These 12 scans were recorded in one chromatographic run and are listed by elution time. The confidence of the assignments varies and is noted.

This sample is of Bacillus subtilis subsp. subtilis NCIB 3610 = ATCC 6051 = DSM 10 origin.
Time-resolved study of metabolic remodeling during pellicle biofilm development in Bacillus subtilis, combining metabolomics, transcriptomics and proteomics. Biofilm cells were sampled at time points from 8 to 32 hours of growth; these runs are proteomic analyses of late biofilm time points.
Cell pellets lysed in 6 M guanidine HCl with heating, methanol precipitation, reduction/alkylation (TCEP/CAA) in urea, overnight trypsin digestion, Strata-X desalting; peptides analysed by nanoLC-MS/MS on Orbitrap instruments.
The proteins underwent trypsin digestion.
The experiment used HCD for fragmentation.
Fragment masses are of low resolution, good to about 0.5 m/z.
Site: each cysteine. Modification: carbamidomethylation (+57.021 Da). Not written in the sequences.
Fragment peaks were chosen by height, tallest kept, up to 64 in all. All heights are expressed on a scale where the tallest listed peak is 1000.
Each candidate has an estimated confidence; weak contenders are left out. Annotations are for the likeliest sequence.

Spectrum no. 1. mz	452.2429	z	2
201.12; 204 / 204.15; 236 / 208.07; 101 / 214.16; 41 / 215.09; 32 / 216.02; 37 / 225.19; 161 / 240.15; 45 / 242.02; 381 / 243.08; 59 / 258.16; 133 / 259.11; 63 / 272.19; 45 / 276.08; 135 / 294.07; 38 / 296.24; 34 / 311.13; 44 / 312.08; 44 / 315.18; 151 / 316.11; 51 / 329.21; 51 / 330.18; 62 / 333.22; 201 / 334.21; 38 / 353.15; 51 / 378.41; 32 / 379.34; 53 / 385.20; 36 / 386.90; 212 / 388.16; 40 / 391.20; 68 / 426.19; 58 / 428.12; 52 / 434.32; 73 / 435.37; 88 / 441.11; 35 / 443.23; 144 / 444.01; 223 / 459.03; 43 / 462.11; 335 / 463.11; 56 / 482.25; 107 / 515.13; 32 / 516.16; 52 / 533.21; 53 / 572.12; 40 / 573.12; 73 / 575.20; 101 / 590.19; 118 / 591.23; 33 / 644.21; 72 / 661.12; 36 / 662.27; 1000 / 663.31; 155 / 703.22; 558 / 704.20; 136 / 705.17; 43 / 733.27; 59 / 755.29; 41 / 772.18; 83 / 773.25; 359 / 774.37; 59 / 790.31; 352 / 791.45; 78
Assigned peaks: y2 204.15 | a2 214.16 | b2-NH3 225.19 | b2 242.02 | b3-H2O 311.13 | y3-H2O 315.18 | b3 329.21 | y3 333.22 | precursor-H2O^2 443.23 | y4 462.11 | y4+i 463.11 | y5 575.20 | y6-H2O 644.21 | y6 662.27 | y6+i 663.31 | y7-NH3 773.25 | y7-NH3+i 774.37 | y7 790.31 | y7+i 791.45
Peptide call: IQSLEEGK [95%]
From protein: Xanthine phosphoribosyltransferase (xpt, P42085)

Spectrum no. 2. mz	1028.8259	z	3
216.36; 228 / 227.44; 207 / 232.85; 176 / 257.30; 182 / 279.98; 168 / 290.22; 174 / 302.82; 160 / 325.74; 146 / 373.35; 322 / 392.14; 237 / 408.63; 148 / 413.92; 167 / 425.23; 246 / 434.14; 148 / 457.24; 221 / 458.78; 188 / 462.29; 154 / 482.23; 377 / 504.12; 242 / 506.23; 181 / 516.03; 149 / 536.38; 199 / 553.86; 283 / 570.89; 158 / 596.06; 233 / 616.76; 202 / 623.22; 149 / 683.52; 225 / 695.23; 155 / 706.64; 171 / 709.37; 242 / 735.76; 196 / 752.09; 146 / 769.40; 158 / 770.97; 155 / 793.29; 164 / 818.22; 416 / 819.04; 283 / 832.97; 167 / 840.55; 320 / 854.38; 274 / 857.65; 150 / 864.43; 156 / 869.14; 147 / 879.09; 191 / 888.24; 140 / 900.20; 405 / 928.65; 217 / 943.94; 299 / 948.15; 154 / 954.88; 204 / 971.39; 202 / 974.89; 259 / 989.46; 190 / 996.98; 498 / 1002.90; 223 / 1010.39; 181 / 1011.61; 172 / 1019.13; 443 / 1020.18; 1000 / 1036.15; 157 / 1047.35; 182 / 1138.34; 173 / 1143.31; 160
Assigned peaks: none
Peptide call: unknown

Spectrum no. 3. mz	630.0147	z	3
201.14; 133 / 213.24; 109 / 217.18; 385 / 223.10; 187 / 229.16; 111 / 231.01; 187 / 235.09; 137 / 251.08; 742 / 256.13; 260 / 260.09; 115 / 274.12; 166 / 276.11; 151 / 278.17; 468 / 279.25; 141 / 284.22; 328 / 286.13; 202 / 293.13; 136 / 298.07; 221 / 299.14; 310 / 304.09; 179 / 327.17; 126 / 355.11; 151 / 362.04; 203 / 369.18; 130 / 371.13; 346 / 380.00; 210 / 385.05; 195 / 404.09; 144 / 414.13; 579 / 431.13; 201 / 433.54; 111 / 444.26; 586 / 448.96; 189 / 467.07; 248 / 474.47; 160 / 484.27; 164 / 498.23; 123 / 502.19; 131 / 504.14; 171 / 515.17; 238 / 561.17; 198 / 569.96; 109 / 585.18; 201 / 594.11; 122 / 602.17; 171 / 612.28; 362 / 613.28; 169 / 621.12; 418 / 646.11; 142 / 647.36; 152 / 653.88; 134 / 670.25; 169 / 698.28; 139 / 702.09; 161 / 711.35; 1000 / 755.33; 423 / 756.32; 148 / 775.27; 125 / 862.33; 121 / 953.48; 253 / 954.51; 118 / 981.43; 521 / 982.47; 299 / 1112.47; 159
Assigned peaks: none
Peptide call: unassigned

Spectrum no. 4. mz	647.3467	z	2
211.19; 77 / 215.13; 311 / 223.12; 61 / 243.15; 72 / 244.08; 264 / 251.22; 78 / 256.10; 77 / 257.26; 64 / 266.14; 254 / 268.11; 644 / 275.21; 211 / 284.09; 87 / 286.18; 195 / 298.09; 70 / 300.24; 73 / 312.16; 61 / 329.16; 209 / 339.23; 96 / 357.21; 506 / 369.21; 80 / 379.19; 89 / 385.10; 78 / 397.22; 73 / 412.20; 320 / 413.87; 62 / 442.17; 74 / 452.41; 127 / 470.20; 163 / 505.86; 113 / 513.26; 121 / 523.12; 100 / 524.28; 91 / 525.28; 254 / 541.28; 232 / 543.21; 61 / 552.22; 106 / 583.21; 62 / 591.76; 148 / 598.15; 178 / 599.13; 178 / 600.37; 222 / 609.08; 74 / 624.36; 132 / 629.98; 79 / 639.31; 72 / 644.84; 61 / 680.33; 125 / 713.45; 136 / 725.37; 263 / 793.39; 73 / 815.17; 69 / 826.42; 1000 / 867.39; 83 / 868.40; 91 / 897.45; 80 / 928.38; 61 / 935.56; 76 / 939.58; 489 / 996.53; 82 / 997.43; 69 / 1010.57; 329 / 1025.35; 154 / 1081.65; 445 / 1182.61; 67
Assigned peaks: b2-NH3 251.22 | y2-H2O 266.14 | b2 268.11 | y2 284.09 | y3-H2O 379.19 | b7^2 505.86 | y4-NH3 543.21 | y8^2 591.76 | b6 897.45 | b7 1010.57 | y8 1182.61
Peptide call: [Gln->pyro-Glu]-QRFYRYIHK [35%]; none of these [65%]

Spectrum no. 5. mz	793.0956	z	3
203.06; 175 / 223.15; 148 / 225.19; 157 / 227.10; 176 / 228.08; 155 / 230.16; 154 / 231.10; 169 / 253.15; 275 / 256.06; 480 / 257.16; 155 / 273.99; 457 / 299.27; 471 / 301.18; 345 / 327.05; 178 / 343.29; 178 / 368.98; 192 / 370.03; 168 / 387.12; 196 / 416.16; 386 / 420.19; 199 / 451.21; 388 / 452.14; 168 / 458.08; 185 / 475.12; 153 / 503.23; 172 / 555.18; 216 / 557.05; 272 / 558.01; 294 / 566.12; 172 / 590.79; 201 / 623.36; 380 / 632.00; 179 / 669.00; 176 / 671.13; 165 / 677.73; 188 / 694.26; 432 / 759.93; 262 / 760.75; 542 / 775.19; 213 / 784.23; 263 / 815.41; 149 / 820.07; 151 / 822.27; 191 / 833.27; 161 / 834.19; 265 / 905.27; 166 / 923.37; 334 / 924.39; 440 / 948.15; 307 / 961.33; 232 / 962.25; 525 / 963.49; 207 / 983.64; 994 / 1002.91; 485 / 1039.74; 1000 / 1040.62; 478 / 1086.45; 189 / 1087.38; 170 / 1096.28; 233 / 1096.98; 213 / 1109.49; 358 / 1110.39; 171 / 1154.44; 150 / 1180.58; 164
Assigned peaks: none
Peptide call: not identified

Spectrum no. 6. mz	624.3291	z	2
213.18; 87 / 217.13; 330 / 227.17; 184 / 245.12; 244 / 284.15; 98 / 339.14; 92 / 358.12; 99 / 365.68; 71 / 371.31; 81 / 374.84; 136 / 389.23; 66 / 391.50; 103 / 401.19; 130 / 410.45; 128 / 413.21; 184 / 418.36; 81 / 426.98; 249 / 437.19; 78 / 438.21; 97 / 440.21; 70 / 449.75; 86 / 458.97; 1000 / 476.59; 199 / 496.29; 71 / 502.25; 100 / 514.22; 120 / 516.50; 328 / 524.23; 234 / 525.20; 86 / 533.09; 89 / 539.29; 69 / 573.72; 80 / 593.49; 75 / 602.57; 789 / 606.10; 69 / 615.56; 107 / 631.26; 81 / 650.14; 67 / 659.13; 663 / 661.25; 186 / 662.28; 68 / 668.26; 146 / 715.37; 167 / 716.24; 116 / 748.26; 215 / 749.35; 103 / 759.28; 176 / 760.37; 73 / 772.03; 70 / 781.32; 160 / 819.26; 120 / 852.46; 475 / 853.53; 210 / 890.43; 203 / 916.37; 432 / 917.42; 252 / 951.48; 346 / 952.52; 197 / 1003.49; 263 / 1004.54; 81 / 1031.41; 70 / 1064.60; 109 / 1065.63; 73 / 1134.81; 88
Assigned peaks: a2 217.13 | b2-H2O 227.17 | b2 245.12 | b3 358.12 | y6-H2O^2 or y3-H2O 371.31 | y3 389.23 | y4 502.25 | precursor-H2O^2 615.56 | y5 631.26 | y6 759.28 | y6+i 760.37 | y7 890.43 | y8 1003.49 | y8+i 1004.54
Peptide call: IMLMQEIVDR [90%]
From protein: Oxygen-independent coproporphyrinogen-III oxidase-like protein HemZ (hemZ, Q796V8)

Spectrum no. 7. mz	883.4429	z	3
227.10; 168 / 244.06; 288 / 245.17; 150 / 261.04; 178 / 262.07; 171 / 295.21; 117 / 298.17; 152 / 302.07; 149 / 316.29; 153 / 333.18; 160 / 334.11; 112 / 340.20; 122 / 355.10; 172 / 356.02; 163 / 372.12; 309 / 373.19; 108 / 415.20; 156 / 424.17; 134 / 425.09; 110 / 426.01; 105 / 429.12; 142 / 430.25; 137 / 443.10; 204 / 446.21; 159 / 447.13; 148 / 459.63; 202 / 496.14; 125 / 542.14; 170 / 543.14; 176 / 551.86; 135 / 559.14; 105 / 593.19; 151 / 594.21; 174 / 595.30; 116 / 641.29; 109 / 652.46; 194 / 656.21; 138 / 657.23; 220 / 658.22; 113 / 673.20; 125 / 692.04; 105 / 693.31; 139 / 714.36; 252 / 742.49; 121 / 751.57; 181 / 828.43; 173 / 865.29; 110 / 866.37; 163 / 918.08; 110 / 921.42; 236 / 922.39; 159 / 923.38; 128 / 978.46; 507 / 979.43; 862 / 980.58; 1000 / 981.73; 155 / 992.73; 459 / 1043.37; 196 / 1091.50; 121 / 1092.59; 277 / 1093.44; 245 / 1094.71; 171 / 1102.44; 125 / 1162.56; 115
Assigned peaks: none
Peptide call: unidentified

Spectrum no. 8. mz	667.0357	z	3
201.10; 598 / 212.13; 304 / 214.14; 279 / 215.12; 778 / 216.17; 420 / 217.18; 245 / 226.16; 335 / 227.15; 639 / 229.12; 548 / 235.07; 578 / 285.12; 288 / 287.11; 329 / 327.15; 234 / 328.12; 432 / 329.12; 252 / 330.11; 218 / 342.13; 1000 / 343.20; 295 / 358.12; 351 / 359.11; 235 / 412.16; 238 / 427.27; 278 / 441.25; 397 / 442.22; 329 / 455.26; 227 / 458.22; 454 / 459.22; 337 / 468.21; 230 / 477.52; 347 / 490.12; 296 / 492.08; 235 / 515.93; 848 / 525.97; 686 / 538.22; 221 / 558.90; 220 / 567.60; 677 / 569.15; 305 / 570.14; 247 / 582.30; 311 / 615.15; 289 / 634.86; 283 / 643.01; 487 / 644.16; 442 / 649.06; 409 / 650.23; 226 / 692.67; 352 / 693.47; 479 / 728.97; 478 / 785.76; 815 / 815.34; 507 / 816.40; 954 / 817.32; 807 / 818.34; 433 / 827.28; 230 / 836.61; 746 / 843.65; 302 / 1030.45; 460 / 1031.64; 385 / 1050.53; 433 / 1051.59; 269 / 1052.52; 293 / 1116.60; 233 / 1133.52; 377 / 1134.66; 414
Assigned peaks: none
Peptide call: unassigned

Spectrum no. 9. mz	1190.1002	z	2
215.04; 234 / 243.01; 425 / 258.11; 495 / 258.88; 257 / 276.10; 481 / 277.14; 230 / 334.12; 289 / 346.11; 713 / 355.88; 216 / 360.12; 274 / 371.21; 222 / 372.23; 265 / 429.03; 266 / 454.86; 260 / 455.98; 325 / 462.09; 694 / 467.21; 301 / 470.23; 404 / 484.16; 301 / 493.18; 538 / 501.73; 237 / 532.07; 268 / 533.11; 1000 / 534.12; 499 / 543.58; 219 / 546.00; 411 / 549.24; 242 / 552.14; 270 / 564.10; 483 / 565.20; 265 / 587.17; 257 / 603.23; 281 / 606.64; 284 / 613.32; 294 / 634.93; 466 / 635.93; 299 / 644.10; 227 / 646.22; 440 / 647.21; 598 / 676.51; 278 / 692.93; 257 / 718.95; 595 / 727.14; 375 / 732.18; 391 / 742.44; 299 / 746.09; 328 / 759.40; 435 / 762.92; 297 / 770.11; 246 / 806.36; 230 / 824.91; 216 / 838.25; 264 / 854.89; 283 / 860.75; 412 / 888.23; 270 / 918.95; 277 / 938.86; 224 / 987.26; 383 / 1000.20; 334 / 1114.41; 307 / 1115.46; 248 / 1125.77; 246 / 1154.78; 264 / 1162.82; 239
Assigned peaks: none
Peptide call: none found

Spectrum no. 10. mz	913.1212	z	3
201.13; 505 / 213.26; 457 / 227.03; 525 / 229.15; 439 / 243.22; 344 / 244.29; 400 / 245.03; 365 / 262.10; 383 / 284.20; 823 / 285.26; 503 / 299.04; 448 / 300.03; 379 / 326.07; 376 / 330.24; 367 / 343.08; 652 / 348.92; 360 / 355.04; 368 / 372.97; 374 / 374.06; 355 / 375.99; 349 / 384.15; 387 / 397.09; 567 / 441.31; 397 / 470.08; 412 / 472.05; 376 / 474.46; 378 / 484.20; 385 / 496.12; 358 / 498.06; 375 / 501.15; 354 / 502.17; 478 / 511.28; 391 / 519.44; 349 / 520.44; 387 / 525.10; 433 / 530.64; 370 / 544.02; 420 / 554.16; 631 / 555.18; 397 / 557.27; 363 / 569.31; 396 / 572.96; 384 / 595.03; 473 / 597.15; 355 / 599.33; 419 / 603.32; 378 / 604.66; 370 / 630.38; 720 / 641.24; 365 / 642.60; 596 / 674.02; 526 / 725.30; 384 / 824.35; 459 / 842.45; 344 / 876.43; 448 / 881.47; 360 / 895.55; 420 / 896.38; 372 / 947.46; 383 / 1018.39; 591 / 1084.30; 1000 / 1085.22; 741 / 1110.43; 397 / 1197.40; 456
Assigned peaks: none
Peptide call: none found

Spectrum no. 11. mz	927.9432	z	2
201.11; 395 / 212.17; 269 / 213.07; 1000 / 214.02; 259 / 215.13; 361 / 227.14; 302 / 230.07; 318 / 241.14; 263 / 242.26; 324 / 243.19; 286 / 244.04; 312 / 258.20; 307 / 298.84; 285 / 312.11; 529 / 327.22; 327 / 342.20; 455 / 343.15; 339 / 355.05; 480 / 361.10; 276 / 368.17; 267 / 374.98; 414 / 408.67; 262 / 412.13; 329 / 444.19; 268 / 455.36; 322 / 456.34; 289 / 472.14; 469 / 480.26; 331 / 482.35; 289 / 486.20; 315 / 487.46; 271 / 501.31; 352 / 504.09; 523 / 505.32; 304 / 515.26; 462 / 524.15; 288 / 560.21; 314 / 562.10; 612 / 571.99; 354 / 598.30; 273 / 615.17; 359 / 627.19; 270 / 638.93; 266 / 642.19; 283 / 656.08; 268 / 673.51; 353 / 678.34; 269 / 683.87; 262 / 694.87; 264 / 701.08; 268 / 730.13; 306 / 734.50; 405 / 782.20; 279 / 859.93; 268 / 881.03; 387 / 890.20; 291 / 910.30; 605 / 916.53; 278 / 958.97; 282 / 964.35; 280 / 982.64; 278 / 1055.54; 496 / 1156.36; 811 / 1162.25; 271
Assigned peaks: none
Peptide call: unassigned

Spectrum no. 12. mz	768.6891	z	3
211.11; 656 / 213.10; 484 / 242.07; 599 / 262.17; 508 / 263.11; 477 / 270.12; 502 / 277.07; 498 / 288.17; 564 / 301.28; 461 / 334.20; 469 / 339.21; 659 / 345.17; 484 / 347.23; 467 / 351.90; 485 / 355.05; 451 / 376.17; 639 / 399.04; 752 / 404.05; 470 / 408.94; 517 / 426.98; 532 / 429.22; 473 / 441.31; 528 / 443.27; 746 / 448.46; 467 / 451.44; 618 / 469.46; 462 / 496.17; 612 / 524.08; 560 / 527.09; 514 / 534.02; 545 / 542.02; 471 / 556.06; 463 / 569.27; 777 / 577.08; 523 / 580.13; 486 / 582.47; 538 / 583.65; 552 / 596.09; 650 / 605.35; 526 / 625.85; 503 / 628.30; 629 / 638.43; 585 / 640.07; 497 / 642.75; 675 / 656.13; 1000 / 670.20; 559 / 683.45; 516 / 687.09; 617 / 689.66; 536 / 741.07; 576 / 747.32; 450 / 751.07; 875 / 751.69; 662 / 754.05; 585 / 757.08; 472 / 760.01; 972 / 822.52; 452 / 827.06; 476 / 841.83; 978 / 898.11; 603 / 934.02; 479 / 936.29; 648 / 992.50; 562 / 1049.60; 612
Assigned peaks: none
Peptide call: unknown